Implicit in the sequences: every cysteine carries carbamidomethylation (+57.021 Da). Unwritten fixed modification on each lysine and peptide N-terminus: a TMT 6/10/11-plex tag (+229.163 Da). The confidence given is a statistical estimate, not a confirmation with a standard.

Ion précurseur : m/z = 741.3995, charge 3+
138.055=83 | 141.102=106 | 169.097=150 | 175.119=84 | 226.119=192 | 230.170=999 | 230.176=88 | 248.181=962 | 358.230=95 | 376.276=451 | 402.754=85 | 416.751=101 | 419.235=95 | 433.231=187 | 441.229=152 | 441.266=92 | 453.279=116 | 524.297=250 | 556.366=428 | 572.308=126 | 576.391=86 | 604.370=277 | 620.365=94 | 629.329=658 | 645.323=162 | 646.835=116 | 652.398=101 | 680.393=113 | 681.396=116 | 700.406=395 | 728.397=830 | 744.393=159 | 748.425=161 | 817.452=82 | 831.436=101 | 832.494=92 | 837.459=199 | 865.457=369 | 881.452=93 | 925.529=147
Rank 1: GPGMGVHVPATPQGSPM[Oxidation]K
Probability correct: 65%
Other contenders: GPGM[Oxidation]GVHVPATPQGSPMK, probability 15%
These differ only in where the modification sits.
Observed mass: 2221.177 Da
Peak annotations, assuming the first: 230.170: cleaved tag | 376.276: y1 | 433.231: b7^2+ | 441.266: b3 | 556.366: y3-CH4SO | 572.308: b4 | 620.365: y3 | 629.329: b5 | 700.406: a6 | 728.397: b6 | 837.459: a7 | 865.457: b7 | 925.529: y7-CH4SO

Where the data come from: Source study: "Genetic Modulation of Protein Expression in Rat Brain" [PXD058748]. Organism of origin: Rattus norvegicus. Sample conditions: material: whole brain. Peptides were generated by digestion with trypsin. The spectra come from Orbitrap Fusion, and fragmentation was by HCD.